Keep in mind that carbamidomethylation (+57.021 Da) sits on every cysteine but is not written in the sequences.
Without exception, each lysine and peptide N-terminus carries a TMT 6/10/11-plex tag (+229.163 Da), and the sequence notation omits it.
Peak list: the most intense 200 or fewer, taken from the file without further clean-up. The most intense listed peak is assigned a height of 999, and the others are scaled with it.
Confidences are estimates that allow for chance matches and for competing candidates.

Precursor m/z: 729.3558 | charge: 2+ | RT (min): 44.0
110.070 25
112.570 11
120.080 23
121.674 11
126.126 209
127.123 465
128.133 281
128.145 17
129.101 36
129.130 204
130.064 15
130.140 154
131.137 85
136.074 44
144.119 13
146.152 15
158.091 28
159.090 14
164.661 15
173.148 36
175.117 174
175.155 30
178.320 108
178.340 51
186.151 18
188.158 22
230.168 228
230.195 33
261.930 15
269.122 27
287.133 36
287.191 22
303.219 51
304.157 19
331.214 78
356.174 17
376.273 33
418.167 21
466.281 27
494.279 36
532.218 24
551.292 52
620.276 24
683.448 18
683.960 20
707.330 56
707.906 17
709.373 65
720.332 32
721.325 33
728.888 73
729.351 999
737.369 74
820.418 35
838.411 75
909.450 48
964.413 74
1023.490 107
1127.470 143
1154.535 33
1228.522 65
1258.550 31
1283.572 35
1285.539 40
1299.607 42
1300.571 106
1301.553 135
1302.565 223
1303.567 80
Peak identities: reporter (126.126), reporter (127.123), reporter (128.133), reporter (129.130), reporter (130.140), reporter (131.137), imm Y (136.074), y1-NH3+ (158.091), imm W (159.090), y1+ (175.117), cleaved tag (230.168), y2-NH3+ (287.133), a1+ (303.219), y2+ (304.157), b1+ (331.214), y3-NH3+ (418.167), a2+ (466.281), b2+ (494.279), y4-NH3+ (532.218), b3+ (551.292), y5+ (620.276), a4+ (709.373), p-H2O++ (720.332), y6+ (721.325), b4+ (737.369), b5-H2O+ (820.418), b5+ (838.411), b6+ (909.450), y8+ (964.413), b7+ (1023.490), y9+ (1127.470), b8+ (1154.535), b9+ (1283.572)
Top hit: TYGWTANMER
Match confidence: 99%
Chemical formula: C61[13C]4H97N16[15N]O19S
Calculated mass: 1456.6972 Da
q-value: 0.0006
Peptide ends: one end was not made by the enzyme
Residues the ladder does not order: none

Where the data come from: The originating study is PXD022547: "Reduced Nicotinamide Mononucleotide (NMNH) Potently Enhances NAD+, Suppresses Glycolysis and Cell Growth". The sample comes from Homo sapiens. The sample: material: cultured cells. Proteolysis was carried out with trypsin. Instrument and fragmentation method: Orbitrap Fusion Lumos, HCD.